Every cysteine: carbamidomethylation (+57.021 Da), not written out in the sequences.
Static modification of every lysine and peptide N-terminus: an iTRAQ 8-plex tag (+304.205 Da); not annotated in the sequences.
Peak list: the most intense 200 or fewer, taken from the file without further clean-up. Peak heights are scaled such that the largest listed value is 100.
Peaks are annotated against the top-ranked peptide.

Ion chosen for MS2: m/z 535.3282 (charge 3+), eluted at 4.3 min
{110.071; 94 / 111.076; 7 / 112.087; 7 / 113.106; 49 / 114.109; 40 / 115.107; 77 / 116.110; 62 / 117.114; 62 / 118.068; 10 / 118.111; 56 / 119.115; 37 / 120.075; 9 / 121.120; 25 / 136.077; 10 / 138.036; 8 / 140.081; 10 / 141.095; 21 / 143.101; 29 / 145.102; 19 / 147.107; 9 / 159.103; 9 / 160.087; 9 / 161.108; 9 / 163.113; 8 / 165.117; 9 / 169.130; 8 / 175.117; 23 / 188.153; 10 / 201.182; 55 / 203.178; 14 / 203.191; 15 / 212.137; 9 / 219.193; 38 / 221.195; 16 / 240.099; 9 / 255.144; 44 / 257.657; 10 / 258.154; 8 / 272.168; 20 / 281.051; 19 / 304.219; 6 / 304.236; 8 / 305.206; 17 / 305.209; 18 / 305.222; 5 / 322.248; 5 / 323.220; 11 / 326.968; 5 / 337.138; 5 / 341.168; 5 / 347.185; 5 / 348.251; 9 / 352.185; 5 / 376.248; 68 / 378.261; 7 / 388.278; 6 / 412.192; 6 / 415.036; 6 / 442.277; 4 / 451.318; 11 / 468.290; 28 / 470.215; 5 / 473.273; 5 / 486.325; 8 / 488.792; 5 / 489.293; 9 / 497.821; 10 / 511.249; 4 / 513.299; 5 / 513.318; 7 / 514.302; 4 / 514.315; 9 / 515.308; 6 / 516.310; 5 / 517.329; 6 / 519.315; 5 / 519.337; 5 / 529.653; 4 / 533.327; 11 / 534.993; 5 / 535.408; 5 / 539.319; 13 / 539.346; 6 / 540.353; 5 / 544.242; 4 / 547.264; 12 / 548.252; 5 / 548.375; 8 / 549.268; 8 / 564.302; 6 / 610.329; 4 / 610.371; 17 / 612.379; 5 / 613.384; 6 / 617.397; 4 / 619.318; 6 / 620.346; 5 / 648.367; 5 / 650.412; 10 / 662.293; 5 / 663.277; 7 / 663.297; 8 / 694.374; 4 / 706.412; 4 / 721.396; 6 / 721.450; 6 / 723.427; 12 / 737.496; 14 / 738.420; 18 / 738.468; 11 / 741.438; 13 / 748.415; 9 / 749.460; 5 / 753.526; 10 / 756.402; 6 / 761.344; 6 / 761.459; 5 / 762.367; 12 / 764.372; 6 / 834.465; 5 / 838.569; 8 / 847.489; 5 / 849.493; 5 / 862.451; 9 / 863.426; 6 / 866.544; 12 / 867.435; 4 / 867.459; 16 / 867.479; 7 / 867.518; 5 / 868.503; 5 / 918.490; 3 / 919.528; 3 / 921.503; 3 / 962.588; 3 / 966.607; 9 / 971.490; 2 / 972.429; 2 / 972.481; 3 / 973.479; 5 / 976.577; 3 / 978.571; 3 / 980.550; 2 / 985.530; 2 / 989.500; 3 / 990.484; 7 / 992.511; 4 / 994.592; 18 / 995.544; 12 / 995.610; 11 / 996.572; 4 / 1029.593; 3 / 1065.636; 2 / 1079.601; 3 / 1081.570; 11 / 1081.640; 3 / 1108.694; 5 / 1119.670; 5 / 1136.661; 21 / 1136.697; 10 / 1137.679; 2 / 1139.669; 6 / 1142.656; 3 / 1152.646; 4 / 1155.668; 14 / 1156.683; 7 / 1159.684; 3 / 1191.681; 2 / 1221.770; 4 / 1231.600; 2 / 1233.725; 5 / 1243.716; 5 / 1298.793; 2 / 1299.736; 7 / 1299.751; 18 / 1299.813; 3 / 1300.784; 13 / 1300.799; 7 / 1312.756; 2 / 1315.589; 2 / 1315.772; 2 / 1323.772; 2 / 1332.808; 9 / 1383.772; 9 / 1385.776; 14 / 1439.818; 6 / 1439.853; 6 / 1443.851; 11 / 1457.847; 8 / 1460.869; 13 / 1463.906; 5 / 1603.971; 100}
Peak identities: 1603.971 precursor, 115.107 reporter ion, 116.110 reporter ion, 117.114 reporter ion, 118.111 reporter ion, 113.106 reporter ion, 255.144 y2-NH3, 114.109 reporter ion, 119.115 reporter ion, 468.290 y4, 121.120 reporter ion, 175.117 y1, 272.168 y2, 305.209 intact tag, 738.420 y7, 994.592 b3, 610.371 y6, 867.459 y8, 737.496 b1, 539.319 y5, 866.544 b2, 533.327 b4^2, 1136.697 b5, 966.607 a3, 489.293 b3-NH3^2, 1332.808 b7, 838.569 a2, 112.087 imm. R-NH3, 721.396 y7-NH3, 1119.670 b5-NH3, 1233.725 b6, 706.412 b8-H2O^2, 529.653 precursor-NH3^3, 1065.636 b4, 1315.772 b7-NH3
Putative peptide: KEQAAPVPR, probability 99%
Mods: only the fixed ones | Precursor mass error: -2.4 ppm | Backbone bonds with an ion: 8 of 8 | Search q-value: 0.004 | Protein: 2-oxoglutarate dehydrogenase, mitochondrial (Ahy_A04g017206, A0A445DAD3) | Neutral mass: 1602.963 Da | Specificity: one end was not made by the enzyme | Stretches of unproven order: none

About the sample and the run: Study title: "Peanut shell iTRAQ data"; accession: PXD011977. Taxon: Arachis hypogaea. Conditions of this sample: run type: fraction series; material: shell; extract: high-pH reversed-phase peptide fraction; itraq channels: mixed treatment conditions. Proteolysis: trypsin. The spectra were recorded on TripleTOF 5600.